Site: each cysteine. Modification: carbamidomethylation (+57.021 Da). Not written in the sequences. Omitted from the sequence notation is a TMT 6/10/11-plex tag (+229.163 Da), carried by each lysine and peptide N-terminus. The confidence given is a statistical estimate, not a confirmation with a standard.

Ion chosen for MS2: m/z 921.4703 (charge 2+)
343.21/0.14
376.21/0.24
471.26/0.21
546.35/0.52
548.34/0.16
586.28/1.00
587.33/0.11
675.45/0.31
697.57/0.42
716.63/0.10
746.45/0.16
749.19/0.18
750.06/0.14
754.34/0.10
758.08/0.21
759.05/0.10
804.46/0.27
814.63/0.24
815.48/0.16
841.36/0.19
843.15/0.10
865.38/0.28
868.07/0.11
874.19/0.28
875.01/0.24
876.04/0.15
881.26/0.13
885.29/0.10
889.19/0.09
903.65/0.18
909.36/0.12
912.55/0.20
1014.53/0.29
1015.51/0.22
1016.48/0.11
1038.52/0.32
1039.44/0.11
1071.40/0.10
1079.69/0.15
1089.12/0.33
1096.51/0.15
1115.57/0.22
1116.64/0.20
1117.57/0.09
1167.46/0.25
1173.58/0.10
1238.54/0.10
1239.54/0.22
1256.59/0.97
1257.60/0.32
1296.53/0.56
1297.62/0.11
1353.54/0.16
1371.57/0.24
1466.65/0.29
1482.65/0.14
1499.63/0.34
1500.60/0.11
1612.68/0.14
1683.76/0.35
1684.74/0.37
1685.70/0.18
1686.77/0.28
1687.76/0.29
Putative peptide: IQDCYEEEGLK
Estimated confidence: 99%
PTMs: only the fixed ones; Elemental formula: C74[13C]8H130N16[15N]2O27S; Theoretical neutral mass: 1840.9283 Da; Error: -1.2 ppm; Cleavages seen: 10 of 10; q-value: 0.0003; Protein match: Secretoglobin family 2B member 2 (Scgb2b2, Q6UGQ3); Protein's organism: Mus musculus; Observed mass: 1840.926 Da
Fragment annotation: 376.21 -> y1, 546.35 -> y3, 675.45 -> y4, 804.46 -> y5, 1096.51 -> y7, 1256.59 -> y8, 1371.57 -> y9, 1499.63 -> y10, 343.21 -> b1, 471.26 -> b2, 586.28 -> b3, 746.45 -> b4, 909.36 -> b5, 1038.52 -> b6, 1167.46 -> b7, 1296.53 -> b8, 1353.54 -> b9, 1466.65 -> b10, 1238.54 -> y8-H2O, 1239.54 -> y8-NH3, 1482.65 -> y10-NH3, 912.55 -> prec-H2O++, 587.33 -> b3 M+1, 1039.44 -> b6 M+1, 1257.60 -> y8 M+1, 1297.62 -> b8 M+1, 1500.60 -> y10 M+1

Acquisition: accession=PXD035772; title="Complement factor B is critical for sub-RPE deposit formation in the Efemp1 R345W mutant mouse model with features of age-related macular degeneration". Origin (species): Mus musculus. The protein sample was treated with trypsin for digestion. Which instrument and fragmentation? Orbitrap Fusion Lumos and CID. MS2 resolution: low (0.5 m/z tolerance).